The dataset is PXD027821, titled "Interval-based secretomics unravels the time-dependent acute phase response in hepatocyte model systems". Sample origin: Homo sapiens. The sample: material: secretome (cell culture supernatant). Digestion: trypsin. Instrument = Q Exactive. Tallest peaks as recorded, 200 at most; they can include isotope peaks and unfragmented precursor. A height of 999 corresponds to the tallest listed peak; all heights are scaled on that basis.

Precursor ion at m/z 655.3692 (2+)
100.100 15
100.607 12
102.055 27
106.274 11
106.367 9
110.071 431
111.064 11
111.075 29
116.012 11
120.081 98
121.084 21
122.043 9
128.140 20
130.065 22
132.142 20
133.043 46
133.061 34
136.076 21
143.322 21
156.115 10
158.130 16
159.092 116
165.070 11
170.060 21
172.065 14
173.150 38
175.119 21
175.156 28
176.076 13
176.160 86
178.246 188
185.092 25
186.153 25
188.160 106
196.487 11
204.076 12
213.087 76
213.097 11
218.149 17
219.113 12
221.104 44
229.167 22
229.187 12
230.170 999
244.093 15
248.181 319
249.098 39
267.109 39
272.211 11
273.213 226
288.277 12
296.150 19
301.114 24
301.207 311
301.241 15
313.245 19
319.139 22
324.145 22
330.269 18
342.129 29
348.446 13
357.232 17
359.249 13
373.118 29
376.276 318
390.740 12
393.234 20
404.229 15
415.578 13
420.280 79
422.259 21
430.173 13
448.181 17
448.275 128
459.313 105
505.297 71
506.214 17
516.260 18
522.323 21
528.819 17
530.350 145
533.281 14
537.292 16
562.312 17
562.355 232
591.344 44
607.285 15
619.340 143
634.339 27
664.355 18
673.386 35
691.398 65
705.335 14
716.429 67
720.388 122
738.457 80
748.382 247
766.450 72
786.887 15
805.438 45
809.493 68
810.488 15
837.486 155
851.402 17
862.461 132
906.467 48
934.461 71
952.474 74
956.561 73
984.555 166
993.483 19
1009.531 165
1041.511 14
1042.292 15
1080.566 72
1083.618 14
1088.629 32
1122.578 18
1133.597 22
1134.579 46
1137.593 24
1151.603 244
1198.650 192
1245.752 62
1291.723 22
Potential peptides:
1. (tmt)-AFGNEWK(tmt) - 99%
Theoretical neutral mass: 1308.7232 Da
Mass error: +0.5 ppm
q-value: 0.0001
From protein: Tubulin-specific chaperone E (TBCE, Q15813)
Species: Homo sapiens
Order not shown by the fragments: none
Fragment matches: 102.06 E immonium; 120.08 F immonium; 121.08 F immonium M+1; 128.14 reporter ion; 159.09 W immonium; 230.17 whole tag; 273.21 a1; 301.11 int GNE; 301.21 b1; 319.14 int FGN; 359.25 y1-NH3; 376.28 y1; 420.28 a2; 430.17 int NEW; 448.18 int FGNE; 448.28 b2; 505.30 b3; 562.36 y2; 591.34 a4; 619.34 b4; 673.39 y3-H2O; 691.40 y3; 720.39 a5; 748.38 b5; 805.44 y4; 862.46 y5; 906.47 a6; 934.46 b6; 1009.53 y6